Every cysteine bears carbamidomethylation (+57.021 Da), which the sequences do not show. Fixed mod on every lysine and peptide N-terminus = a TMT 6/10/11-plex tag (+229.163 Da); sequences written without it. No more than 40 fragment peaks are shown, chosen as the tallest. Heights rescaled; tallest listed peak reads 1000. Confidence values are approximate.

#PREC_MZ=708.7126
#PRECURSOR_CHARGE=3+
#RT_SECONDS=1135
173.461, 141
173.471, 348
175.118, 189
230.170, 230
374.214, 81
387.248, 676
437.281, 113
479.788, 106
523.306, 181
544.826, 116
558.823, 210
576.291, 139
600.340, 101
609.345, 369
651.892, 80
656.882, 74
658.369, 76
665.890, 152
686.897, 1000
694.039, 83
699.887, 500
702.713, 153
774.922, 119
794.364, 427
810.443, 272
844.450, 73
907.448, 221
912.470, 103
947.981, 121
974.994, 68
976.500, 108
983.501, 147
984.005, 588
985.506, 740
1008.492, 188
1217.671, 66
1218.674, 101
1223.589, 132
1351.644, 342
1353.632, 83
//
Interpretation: AKDGAGSATLSMAMAGAR (confidence 0.99)
Chemical formula: C82[13C]8H156N24[15N]2O28S2
Calculated monoisotopic mass: 2123.1233 Da
Precursor mass error: -3.4 ppm
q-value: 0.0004
Protein: Malate dehydrogenase (CTHT_0032190, G0S4Z3)
Protein positions: 233-250
Assignments: y1 at 175.118 | whole tag at 230.170 | y4 at 374.214 | b3(2+) at 387.248 | b6(2+) at 479.788 | b7(2+) at 523.306 | b8(2+) at 558.823 | y6 at 576.291 | b9-H2O(2+) at 600.340 | b9(2+) at 609.345 | b10-H2O(2+) at 656.882 | b10(2+) at 665.890 | precursor-H2O(3+) at 702.713 | b12(2+) at 774.922 | y8 at 794.364 | b13(2+) at 810.443 | y9 at 907.448 | y17(2+) at 912.470 | y10 at 1008.492 | y13 at 1223.589 | y15 at 1351.644

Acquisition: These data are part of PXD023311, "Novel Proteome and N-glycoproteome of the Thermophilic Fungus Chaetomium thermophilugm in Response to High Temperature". Material from Thermochaetoides thermophila was analysed. Conditions of this sample: strain: CGMCC 3.17990; material: mycelium; medium: CCM medium; time: 3 days growth; temperature: 30, 50 and 55 °C mixed in one TMT set; fraction: 2. Digest: trypsin. Mass spectrometer: Q Exactive Plus. Fragmentation method: HCD.